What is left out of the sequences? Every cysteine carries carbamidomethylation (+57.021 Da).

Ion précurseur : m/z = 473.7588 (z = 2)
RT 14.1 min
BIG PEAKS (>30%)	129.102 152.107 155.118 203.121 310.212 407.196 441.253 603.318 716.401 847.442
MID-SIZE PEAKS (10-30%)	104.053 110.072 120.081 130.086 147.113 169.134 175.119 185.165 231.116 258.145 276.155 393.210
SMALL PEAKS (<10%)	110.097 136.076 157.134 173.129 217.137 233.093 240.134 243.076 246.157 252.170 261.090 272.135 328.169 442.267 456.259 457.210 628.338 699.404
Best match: VMLK[+68.0262]MEK
Posterior probability: 99%
Monoisotopic mass: 945.5027 Da
Explained intensity: 55%
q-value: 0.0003
Source protein: Uncharacterized protein YecF (yecF, P0AD07)
Taxon: Escherichia coli
Observed mass: 945.503 Da
Identified fragments:
| m/z | ion |
|---|---|
| 104.053 | immonium M |
| 129.102 | y1-H2O |
| 130.086 | y1-NH3 |
| 147.113 | y1 |
| 203.121 | a2 |
| 231.116 | b2 |
| 233.093 | int(ME-CO) |
| 258.145 | y2-H2O |
| 261.090 | int(ME) |
| 276.155 | y2 |
| 310.212 | int(LK[+68.0262]) |
| 328.169 | int(K[+68.0262]M) |
| 407.196 | y3 |
| 441.253 | int(MLK[+68.0262]) |
| 457.210 | int(K[+68.0262]ME) |
| 603.318 | y4 |
| 716.401 | y5 |
| 847.442 | y6 |

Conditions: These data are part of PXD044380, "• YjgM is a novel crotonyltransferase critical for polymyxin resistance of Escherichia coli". Origin (species): Escherichia coli. Sample details: material: whole-cell protein; genotype: wild type; extract: crotonyl-lysine peptide enrichment. The protease used was trypsin. Precursors were fragmented using HCD; instrument: Q Exactive.